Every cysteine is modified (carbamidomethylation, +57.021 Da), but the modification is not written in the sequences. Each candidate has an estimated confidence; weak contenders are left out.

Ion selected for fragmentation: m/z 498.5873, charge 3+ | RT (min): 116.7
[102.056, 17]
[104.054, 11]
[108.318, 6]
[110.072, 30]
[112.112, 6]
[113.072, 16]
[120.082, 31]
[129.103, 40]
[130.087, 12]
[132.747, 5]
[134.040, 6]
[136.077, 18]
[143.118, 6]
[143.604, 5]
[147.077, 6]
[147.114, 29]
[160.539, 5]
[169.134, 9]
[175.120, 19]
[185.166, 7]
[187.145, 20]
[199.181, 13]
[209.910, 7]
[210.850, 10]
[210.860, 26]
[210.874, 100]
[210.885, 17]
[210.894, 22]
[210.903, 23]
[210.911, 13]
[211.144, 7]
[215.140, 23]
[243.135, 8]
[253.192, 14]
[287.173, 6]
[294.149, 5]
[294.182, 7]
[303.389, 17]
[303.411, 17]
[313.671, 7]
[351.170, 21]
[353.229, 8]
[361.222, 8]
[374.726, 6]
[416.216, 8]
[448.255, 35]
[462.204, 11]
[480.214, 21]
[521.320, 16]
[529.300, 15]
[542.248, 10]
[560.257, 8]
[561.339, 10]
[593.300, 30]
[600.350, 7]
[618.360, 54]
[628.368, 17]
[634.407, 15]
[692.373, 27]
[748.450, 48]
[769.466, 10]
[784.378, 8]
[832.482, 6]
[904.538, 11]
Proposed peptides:
* TLTDELEVIEGM[+15.9949]K (99%)
Formula: C63H108N14O25S; Precursor error: +4.7 ppm; Bonds covered: 8 of 12; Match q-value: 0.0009; Source protein: Heat shock protein 60A (Hsp60A, O02649); Position in protein: 202-214; Measured neutral mass: 1492.740 Da
What each peak is: 102.056 = imm E; 104.054 = imm M; 129.103 = y1-H2O; 130.087 = y1-NH3; 147.114 = y1; 187.145 = a2; 215.140 = b2; 287.173 = y3-CH4SO; 294.149 = y2; 351.170 = y3; 416.216 = y4-CH4SO; 462.204 = y4-H2O; 480.214 = y4; 529.300 = y5-CH4SO; 542.248 = b5-H2O; 560.257 = b5; 593.300 = y5; 628.368 = y6-CH4SO; 692.373 = y6; 784.378 = b7-H2O

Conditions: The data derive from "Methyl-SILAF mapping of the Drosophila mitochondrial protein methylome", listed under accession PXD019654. Sampled organism(s): Drosophila melanogaster. Protein digestion was performed with trypsin. The peptide ions were fragmented by HCD.